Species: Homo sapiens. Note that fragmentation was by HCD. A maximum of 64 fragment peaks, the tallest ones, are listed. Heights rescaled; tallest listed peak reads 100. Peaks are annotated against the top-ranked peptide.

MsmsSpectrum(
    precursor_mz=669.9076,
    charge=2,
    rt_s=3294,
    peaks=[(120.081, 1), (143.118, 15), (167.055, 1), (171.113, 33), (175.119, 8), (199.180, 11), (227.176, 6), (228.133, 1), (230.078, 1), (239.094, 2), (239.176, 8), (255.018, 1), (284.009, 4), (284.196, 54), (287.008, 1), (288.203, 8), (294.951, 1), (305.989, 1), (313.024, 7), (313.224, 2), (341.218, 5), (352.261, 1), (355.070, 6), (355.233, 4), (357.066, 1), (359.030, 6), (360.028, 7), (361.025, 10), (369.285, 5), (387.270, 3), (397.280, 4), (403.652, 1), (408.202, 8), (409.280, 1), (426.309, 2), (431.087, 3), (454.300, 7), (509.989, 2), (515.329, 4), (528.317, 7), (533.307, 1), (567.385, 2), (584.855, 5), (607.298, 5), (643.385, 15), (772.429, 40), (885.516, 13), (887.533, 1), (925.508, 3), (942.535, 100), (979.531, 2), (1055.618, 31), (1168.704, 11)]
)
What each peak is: y8 (942.535), b3 (284.196), y6 (772.429), b2 (171.113), y9 (1055.618), a2 (143.118), y5 (643.385), y7 (885.516), y10 (1168.704), internal LL-CO (199.180), y2 (288.203), y1 (175.119), b5 (454.300), y9++ (528.317), internal LL (227.176), internal QVL (341.218), a4 (369.285), y10++ (584.855), y4 (515.329), b4 (397.280), y3 (387.270), y8-NH3 (925.508), a5 (426.309), b6 (567.385), internal QV (228.133)
Peptide candidates:
1. AVLLGIEQQVLR, firm
Mods: none | Formula: C60H107N17O17 | Monoisotopic mass: 1337.8031 Da | Intensity explained: 81% | Organism: Homo sapiens | Precursor neutral mass: 1337.801 Da